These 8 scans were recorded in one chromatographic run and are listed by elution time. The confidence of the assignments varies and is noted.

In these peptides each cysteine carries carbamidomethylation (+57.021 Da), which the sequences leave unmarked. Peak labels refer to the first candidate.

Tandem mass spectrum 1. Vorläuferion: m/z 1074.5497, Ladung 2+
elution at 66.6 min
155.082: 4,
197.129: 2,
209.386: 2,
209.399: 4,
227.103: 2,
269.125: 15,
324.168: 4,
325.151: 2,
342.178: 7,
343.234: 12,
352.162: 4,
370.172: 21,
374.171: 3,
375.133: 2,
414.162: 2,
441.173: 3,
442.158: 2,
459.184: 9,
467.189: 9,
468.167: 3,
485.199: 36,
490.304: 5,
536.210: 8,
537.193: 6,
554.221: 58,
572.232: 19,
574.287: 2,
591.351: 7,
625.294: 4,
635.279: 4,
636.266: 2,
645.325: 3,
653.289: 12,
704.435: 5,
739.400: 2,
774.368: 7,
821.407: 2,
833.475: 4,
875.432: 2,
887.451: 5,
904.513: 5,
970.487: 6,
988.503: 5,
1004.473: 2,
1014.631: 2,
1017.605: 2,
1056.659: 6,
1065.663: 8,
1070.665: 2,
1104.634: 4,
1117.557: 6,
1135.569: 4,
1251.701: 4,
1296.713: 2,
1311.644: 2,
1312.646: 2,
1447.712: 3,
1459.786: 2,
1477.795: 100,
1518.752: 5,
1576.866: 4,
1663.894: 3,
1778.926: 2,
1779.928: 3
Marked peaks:
mz,ion
343.234,y3 +PVK
490.304,y4 +F
591.351,y5 +T
704.435,y6 +I
833.475,y7 +E
904.513,y8 +A
1017.605,y9 +L
1104.634,y10 +S
1251.701,y11 +F
1477.795,y13 +PE
739.400,y13++
1576.866,y14 +V
1663.894,y15 +S
1778.926,y16 +D
155.082,b2 +(+26)-AG
269.125,b3 +N
370.172,b4 +T
485.199,b5 +D
572.232,b6 +S
1459.786,y13-H2O
988.503,y18-H2O++
352.162,b4-H2O
467.189,b5-H2O
554.221,b6-H2O
653.289,b7-H2O
342.178,a4
197.129,int(VP)
227.103,int(PE)
374.171,int(PEF)
574.287,int(PEFSL)
645.325,int(PEFSLA)
1779.928,y16 13C
Peptide: (+26)-AGNTDSVPEFSLAEITFPVK (0.90)
Calculated mass: 2147.0787 Da
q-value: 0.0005
Organism: Synechocystis sp.
Measured neutral mass: 2147.085 Da

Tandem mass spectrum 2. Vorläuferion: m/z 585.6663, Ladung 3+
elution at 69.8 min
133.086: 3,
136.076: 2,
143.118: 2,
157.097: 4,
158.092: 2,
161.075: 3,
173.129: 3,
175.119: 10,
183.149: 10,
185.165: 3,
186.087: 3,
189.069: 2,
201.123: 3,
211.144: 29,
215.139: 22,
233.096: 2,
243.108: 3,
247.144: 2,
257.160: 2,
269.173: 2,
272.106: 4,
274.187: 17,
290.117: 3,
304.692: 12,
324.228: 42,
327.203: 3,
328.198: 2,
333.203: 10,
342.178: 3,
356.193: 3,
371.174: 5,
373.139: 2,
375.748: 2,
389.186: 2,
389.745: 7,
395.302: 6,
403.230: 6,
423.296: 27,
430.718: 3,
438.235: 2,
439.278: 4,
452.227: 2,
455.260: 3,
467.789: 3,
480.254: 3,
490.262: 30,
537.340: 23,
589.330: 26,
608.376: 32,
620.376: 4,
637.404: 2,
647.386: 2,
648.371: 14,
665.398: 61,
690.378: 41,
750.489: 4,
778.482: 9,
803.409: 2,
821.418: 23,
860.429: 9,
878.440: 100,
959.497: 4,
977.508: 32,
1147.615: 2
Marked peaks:
mz,ion
175.119,y1 +R
274.187,y2 +V
403.230,y3 +E
490.262,y4 +S
589.330,y5 +V
690.378,y6 +T
821.418,y7 +M
878.440,y8 +G
977.508,y9 +V
1147.615,y11 +GI
211.144,b2 +(+26)-IA
324.228,b3 +L
423.296,b4 +V
537.340,b5 +N
608.376,b6 +A
665.398,b7 +G
778.482,b8 +I
158.092,y1-NH3
257.160,y2-NH3
803.409,y7-H2O
860.429,y8-H2O
430.718,y8-H2O++
959.497,y9-H2O
480.254,y9-H2O++
647.386,b7-H2O
648.371,b7-NH3
183.149,a2
395.302,a4
637.404,a7
750.489,a8
157.097,int(VG)
161.075,int(GM-CO)
173.129,int(TV-CO)
186.087,int(NA)
189.069,int(GM)
201.123,int(TV)
233.096,int(MT)
243.108,int(NAG)
272.106,int(GMT-H2O)
290.117,int(GMT)
327.203,int(LVN)
342.178,int(VNAG)
356.193,int(NAGI)
389.186,int(VGMT)
Peptide: (+26)-IALVNAGIVGMTVSEVR (0.90)
Calculated mass: 1753.9760 Da
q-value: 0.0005
Organism: Synechocystis sp.
Measured neutral mass: 1753.977 Da

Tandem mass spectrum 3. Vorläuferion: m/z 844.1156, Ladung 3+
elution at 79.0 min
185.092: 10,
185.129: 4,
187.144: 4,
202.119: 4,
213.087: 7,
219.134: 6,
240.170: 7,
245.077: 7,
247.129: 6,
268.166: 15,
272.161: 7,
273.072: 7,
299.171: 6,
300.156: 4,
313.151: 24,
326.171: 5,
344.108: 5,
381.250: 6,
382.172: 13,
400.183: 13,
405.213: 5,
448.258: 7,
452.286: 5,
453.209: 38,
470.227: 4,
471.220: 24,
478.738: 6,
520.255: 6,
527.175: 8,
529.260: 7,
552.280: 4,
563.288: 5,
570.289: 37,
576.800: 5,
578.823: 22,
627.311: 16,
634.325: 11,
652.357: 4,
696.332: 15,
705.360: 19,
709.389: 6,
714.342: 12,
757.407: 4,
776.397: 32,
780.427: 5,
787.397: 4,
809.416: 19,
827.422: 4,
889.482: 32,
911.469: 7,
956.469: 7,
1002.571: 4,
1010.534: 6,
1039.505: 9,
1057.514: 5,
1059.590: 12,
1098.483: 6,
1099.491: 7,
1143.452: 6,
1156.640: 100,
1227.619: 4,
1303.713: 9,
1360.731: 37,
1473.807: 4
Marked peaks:
mz,ion
448.258,y4
563.288,y5 +D
634.325,y6 +A
705.360,y7 +A
776.397,y8 +A
889.482,y9 +L
1002.571,y10 +I
1059.590,y11 +G
1156.640,y12 +P
578.823,y12++
1303.713,y13 +F
652.357,y13++
1360.731,y14 +G
1473.807,y15 +I
185.092,b2 +(+26)-SA
313.151,b3 +Q
400.183,b4 +S
471.220,b5 +A
570.289,b6 +V
627.311,b7 +G
714.342,b8 +S
827.422,b9 +I
956.469,b10 +E
1057.514,b11 +T
1227.619,b13 +IG
382.172,b4-H2O
453.209,b5-H2O
552.280,b6-H2O
696.332,b8-H2O
809.416,b9-H2O
1039.505,b11-H2O
185.129,int(LA)
268.166,int(PGI)
272.161,int(TIG)
381.250,int(PGIL)
452.286,int(PGILA)
Peptide: (+26)-SAQSAVGSIETIGFPGILAAADAMVK (0.90)
Calculated mass: 2529.3149 Da
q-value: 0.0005
Organism: Synechocystis sp.
Measured neutral mass: 2529.325 Da

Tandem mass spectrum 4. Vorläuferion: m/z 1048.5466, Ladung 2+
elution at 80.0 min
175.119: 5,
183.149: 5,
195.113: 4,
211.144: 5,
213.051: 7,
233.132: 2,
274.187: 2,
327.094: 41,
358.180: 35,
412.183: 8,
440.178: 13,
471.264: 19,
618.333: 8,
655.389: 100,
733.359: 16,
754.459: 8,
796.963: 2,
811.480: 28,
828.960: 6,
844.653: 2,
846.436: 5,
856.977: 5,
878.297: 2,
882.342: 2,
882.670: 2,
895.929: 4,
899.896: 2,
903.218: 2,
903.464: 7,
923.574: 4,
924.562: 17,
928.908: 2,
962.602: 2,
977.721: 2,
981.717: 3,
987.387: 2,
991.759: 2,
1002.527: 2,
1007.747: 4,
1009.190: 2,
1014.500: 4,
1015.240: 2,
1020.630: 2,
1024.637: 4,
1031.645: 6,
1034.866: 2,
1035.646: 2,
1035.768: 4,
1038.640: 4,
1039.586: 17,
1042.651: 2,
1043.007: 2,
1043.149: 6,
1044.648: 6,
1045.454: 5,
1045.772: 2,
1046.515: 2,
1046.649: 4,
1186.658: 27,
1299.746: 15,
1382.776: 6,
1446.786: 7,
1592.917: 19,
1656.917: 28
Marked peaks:
mz,ion
175.119,y1 +R
274.187,y2 +V
655.389,y6
754.459,y7 +V
811.480,y8 +G
924.562,y9 +L
1039.586,y10 +D
1186.658,y11 +F
1299.746,y12 +I
1446.786,y13 +M(ox)
1656.917,y15 +PI
828.960,y15++
213.051,b2 +DN(-nh3)
327.094,b3 +N
440.178,b4 +I
1382.776,y13-CH4SO
1592.917,y15-CH4SO
796.963,y15-CH4SO++
846.436,b8-CH4SO
412.183,a4
183.149,int(IP-CO)
211.144,int(IP)
358.180,int(PIM(ox))
471.264,int(IPIM(ox))
618.333,int(PIM(ox)IF)
733.359,int(PIM(ox)IFD)
Peptide: DN(-nh3)NIPIM(ox)IFDLGVPGNIVR (0.60) or DNN(-nh3)IPIM(ox)IFDLGVPGNIVR (0.15) or anything else (0.25)
Localization is not certain.
Measured neutral mass: 2095.079 Da

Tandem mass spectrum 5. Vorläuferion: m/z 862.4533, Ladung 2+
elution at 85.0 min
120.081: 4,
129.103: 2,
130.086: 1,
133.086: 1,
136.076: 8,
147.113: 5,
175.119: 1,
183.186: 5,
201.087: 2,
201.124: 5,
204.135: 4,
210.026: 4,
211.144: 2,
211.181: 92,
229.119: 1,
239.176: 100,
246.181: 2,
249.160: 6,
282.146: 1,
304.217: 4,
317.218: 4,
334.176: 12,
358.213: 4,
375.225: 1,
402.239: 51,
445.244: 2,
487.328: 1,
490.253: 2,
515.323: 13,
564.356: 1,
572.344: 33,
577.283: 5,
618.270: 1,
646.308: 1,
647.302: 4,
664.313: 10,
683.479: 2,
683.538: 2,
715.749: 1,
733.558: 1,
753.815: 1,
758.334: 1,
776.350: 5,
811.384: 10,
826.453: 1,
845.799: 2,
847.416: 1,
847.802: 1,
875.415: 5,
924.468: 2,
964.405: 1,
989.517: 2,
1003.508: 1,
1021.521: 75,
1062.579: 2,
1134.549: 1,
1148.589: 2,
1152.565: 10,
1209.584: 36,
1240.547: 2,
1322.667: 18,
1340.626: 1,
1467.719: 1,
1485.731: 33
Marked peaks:
mz,ion
147.113,y1 +K
246.181,y2 +V
375.225,y3 +E
490.253,y4 +D
577.283,y5 +S
664.313,y6 +S
811.384,y7 +F
924.468,y8 +L
1021.521,y9 +P
1152.565,y10 +M
1209.584,y11 +G
1322.667,y12 +L
1485.731,y13 +Y
239.176,b2 +(+26)-IV
402.239,b3 +Y
515.323,b4 +L
572.344,b5 +G
129.103,y1-H2O
130.086,y1-NH3
646.308,y6-H2O
1003.508,y9-H2O
1134.549,y10-H2O
1467.719,y13-H2O
211.181,a2
487.328,a4
201.124,int(EV-CO)
211.144,int(PL)
229.119,int(EV)
334.176,int(YLG)
358.213,int(PLF)
445.244,int(PLFS)
647.302,int(PLFSSD)
120.081,Imm-F
136.076,Imm-Y
Peptide: (+26)-IVYLGMPLFSSDEVK (0.90)
Calculated mass: 1722.8902 Da
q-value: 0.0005
Organism: Synechocystis sp.
Measured neutral mass: 1722.892 Da

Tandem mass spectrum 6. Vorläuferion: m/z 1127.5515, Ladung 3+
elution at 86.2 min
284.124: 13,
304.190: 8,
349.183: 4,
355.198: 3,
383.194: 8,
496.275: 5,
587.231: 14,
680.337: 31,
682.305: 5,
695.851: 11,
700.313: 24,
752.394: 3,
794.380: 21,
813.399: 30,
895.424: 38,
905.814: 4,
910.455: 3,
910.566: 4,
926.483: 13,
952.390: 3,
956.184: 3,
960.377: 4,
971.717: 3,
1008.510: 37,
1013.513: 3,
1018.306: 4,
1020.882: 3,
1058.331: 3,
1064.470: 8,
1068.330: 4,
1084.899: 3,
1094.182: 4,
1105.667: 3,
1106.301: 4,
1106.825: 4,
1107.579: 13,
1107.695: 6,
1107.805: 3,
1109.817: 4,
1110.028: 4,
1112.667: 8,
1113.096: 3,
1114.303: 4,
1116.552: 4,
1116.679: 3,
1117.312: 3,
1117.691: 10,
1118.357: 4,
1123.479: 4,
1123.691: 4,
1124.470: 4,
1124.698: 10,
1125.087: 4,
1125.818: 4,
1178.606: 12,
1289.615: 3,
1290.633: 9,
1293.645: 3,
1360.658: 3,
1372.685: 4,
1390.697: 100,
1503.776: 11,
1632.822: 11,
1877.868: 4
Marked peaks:
mz,ion
349.183,y3 +SSR
680.337,y6 +PYA
794.380,y7 +N
895.424,y8 +T
1008.510,y9 +L
1107.579,y10 +V
1178.606,y11 +A
1293.645,y12 +D
1390.697,y13 +P
695.851,y13++
1503.776,y14 +L
752.394,y14++
1632.822,y15 +E
587.231,b6
700.313,b7 +L
813.399,b8 +I
926.483,b9 +L
1013.513,b10 +S
1289.615,b12 +EF
1360.658,b13 +A
1372.685,y13-H2O
682.305,b7-H2O
284.124,int(PDA)
383.194,int(PDAV)
496.275,int(PDAVL)
Peptide: N(deam)GEEGVLILSEFAGCAVELPDAVLTNPYASSR via the M+1 peak (0.90)
Calculated mass: 3378.6290 Da
Organism: Synechocystis sp.
Measured neutral mass: 3379.633 Da (M+1 peak)

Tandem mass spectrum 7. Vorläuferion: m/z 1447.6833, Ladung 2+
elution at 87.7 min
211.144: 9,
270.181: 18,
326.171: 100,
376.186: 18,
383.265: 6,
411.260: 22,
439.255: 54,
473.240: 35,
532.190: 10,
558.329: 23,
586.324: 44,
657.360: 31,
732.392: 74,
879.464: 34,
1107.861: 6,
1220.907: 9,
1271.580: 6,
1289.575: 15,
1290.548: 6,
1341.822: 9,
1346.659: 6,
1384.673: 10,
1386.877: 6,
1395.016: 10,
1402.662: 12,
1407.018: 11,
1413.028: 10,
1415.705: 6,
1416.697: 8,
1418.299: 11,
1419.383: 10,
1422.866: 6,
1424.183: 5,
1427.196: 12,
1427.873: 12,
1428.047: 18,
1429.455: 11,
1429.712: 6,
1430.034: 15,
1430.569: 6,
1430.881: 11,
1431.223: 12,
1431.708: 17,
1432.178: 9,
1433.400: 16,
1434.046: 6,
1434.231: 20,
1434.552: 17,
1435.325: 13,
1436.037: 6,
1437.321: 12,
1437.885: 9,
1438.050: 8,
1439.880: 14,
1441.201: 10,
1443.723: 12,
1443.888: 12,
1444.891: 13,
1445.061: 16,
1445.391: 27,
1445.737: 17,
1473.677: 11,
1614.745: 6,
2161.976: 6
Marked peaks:
mz,ion
732.392,y7
879.464,y8 +F
270.181,b3 +GVL
383.265,b4 +I
1289.575,b12
1402.662,b13 +L
1473.677,b14 +A
2161.976,b20
1614.745,b16-NH3
Peptide: GVLISCQAEDDTLAGTYGYFPLDLFAG via the M+1 peak (0.90)
Calculated mass: 2892.3528 Da
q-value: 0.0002
Organism: Synechocystis sp.
Measured neutral mass: 2893.352 Da (M+1 peak)

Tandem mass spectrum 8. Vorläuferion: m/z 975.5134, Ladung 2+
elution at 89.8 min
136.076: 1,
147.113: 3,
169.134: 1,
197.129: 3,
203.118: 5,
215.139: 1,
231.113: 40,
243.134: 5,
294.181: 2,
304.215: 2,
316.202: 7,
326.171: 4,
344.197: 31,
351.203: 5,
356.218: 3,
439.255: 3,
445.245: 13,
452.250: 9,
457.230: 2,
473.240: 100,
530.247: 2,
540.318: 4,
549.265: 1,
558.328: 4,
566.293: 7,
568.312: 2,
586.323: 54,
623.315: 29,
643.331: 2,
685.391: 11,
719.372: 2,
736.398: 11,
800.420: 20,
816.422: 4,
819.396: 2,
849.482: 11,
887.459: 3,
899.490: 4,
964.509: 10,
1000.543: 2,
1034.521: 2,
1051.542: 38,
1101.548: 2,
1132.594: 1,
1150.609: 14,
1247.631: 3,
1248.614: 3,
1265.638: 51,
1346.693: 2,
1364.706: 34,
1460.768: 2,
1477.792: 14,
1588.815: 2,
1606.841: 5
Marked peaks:
mz,ion
147.113,y1 +K
294.181,y2 +F
351.203,y3 +G
452.250,y4 +T
566.293,y5 +N
623.315,y6 +G
736.398,y7 +L
849.482,y8 +L
964.509,y9 +D
1051.542,y10 +S
1150.609,y11 +V
1265.638,y12 +D
1364.706,y13 +V
1477.792,y14 +L
1606.841,y15 +E
231.113,b2 +(+26)-FG
344.197,b3 +L
473.240,b4 +E
586.323,b5 +L
685.391,b6 +V
800.420,b7 +D
899.490,b8 +V
1101.548,b10 +SD
549.265,y5-NH3
719.372,y7-NH3
1034.521,y10-NH3
1132.594,y11-H2O
1247.631,y12-H2O
1248.614,y12-NH3
1346.693,y13-H2O
1460.768,y14-NH3
1588.815,y15-H2O
568.312,b5-H2O
203.118,a2
316.202,a3
445.245,a4
558.328,a5
215.139,int(LE-CO)
243.134,int(LE)
356.218,int(LEL)
457.230,int(ELVD)
Peptide: (+26)-FGLELVDVSDLLGNTGFK (0.90)
Calculated mass: 1949.0146 Da
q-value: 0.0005
Organism: Synechocystis sp.
Measured neutral mass: 1949.012 Da

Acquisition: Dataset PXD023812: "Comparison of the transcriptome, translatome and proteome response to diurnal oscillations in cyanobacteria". Species: Synechocystis sp. PCC 6803 substr. GT-I. The study asks why oscillating transcription under day-night cycles does not translate into oscillating protein levels in cyanobacteria. Synechocystis sp. PCC 6803 was grown in a turbidostat photobioreactor under an artificial sinusoidal day-night light regime and sampled at five diurnal time points in duplicate. The runs are the shotgun proteomics layer of a transcriptome, translatome and proteome comparison. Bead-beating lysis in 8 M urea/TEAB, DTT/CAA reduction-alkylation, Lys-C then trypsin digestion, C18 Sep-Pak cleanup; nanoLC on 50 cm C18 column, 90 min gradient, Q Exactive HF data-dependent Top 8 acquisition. Recorded for this sample: strain: PCC 6803 substrain GT-I; material: cells; medium: BG-11; setting: turbidostat photobioreactor, artificial day-night light regime, 7% CO2. Protease used: trypsin. Data were collected with HCD fragmentation on Q Exactive HF.